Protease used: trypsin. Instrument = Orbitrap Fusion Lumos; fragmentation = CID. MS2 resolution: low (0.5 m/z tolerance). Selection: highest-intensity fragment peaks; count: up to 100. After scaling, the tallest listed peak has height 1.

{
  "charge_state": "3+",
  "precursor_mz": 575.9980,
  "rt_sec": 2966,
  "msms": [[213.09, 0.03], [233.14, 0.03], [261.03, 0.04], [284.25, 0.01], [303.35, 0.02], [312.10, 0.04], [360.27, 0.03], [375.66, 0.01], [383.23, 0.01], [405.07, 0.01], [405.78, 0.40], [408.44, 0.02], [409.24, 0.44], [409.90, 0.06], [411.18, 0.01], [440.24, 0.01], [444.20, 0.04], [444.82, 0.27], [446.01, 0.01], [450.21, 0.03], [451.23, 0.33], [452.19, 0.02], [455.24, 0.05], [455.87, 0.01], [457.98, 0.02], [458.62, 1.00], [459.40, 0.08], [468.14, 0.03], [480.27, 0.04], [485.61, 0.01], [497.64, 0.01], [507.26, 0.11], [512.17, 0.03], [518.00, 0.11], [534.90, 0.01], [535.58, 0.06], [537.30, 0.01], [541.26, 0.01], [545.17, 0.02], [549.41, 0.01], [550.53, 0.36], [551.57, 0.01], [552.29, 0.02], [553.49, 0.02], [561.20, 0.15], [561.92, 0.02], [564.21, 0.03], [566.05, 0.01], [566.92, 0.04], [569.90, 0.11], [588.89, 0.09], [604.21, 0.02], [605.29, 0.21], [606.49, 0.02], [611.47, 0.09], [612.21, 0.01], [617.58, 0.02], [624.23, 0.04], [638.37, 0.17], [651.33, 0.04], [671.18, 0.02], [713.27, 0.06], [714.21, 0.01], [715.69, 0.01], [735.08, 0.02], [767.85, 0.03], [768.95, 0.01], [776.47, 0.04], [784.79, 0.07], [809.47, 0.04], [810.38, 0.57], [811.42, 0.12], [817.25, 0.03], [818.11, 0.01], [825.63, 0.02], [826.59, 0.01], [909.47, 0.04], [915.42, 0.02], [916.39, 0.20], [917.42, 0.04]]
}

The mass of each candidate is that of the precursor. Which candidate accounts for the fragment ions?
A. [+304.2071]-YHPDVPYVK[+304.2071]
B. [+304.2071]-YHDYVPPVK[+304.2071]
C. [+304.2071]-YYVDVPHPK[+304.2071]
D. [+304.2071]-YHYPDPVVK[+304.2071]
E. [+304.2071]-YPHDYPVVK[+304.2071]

Choose A, [+304.2071]-YHPDVPYVK[+304.2071]. Counting the matched b and y ions gives 18 for A, 9 for B, 3 for C, 9 for D and 9 for E.

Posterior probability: 0.99
Explained peaks: 458.62 b5 2+, 810.38 y4, 409.24 b4 2+, 405.78 y4 2+, 451.23 y1, 605.29 b2, 916.39 b5, 638.37 b8 2+, 561.20 y7 2+, 811.42 y4 13C, 569.90 p-H2O 3+, 507.26 b6 2+, 588.89 b7 2+, 455.24 y5 2+, 917.42 b5 13C, 909.47 y5, 817.25 b4, 468.14 b1, 452.19 y1 13C, 818.11 b4 13C